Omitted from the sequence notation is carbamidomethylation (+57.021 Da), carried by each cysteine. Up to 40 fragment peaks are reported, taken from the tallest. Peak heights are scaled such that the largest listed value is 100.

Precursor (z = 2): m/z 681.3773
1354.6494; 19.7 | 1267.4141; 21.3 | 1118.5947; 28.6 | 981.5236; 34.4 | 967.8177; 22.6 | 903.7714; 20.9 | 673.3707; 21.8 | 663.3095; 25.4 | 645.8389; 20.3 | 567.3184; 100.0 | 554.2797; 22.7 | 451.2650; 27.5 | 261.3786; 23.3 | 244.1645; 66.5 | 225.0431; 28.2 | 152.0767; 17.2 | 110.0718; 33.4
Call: RPVAVVMNNHPK
Certainty: toss-up
Close rivals: -
Fragment ions:
244.1645 y2
981.5236 b9
1118.5947 b10
110.0718 imm. H

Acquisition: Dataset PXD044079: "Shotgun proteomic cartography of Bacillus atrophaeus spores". The biological source of the sample is Bacillus atrophaeus ATCC 9372. The sample: strain: ATCC 9372; material: spores; extract: SDS-PAGE single band, trypsin digest. Digest: trypsin. Acquisition was done on Q Exactive HF.